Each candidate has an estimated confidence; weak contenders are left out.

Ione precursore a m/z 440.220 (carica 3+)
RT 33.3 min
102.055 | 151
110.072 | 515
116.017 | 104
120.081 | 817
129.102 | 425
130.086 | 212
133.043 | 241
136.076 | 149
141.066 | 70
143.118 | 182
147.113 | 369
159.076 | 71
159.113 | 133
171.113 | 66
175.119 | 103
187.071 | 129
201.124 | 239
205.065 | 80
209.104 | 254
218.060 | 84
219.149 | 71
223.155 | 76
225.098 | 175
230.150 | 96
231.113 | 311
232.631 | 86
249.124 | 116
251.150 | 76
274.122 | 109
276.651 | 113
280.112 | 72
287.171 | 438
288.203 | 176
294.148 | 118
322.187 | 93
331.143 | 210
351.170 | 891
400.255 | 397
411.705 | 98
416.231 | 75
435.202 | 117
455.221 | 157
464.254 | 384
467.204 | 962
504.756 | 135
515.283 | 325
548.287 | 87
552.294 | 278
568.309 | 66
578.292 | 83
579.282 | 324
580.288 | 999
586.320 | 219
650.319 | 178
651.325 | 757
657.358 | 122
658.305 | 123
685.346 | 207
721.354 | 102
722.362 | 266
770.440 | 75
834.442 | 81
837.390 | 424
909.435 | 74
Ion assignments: 147.11 is y1 +K, 294.15 is y2 +M(ox), 351.17 is y3 +G, 464.25 is y4 +L, 232.63 is y4(2+), 579.28 is y5 +D, 650.32 is y6 +A, 721.35 is y7 +A, 834.44 is y8 +I, 129.10 is y1-H2O, 130.09 is y1-NH3, 230.15 is y2-CH4SO, 287.17 is y3-CH4SO, 400.26 is y4-CH4SO, 515.28 is y5-CH4SO, 586.32 is y6-CH4SO, 657.36 is y7-CH4SO, 770.44 is y8-CH4SO, 467.20 is b4-H2O, 580.29 is b5-H2O, 651.33 is b6-H2O, 722.36 is b7-H2O, 837.39 is b8-H2O, 102.06 is a1, 249.12 is a2, 143.12 is int. LG-CO, 159.08 is int. AD-CO, 171.11 is int. LG, 187.07 is int. AD, 205.07 is int. GM(ox), 209.10 is int. AH, 223.16 is int. HI-CO, 251.15 is int. HI, 322.19 is int. AHI, 110.07 is immonium H, 120.08 is immonium F
Putative peptide: EFAHIAADLGM(ox)K - tentative, 50%; else EFAHLAADLGM(ox)K - tentative, 50%
These differ only by I and L, which have the same mass.
Precursor neutral mass: 1317.638 Da
Likely interfering peptide: IC(cam)GIC(cam)FVSHHLC(cam)GAK, charge 4, m/z 440.46; its peaks: 274.12 is b2, 331.14 is b3, 435.20 is y4, 548.29 is y5, 685.35 is y6, 909.44 is y8

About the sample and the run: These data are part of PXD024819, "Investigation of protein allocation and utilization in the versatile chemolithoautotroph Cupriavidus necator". The biological source of the sample is Cupriavidus necator H16. Digested with trypsin. Run on Q Exactive HF, fragmented with HCD.